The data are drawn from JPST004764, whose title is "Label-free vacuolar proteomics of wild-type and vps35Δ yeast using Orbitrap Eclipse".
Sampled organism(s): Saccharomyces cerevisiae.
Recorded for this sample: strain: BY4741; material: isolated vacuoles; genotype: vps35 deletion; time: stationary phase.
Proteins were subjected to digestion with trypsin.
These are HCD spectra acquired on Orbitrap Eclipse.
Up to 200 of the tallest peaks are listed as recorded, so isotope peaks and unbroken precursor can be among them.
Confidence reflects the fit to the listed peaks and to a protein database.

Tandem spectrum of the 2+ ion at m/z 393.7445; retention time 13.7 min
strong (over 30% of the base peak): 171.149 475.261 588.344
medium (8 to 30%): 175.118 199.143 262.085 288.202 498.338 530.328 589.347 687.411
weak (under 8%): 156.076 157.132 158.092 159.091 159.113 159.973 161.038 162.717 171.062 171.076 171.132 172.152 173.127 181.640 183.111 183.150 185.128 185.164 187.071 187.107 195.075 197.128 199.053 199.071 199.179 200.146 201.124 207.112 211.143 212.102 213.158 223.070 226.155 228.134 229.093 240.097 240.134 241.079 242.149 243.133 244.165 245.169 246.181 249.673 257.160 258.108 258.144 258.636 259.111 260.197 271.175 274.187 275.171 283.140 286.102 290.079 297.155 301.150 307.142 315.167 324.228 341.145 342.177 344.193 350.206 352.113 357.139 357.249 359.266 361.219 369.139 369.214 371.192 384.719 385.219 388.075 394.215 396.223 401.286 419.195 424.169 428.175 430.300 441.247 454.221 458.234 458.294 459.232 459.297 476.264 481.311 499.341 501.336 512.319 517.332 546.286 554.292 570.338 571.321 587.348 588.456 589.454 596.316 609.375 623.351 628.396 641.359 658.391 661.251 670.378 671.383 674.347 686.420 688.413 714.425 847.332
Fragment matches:
175.118 y1+
274.187 y2+
361.219 y3+
475.261 y4+
588.344 y5+
687.411 y6+
199.143 b2+
158.092 y1-NH3+
257.160 y2-NH3+
344.193 y3-NH3+
458.234 y4-NH3+
570.338 y5-H2O+
571.321 y5-NH3+
171.149 a2+
159.113 SV-CO internal
185.164 VI-CO internal
187.107 SV internal
213.158 VI internal
228.134 IN internal
283.140 NSV-H2O internal
297.155 INS-H2O internal
301.150 NSV internal
315.167 INS internal
172.152 a2+ iso1
200.146 b2+ iso1
476.264 y4+ iso1
589.347 y5+ iso1
688.413 y6+ iso1
Plausible peptides:
1. VVINSVR | 0.99
Modifications: none
Monoisotopic mass: 785.4759 Da
Error: -1.9 ppm
Explained intensity: 59%
Organism: Saccharomyces cerevisiae
Order not shown by the fragments: none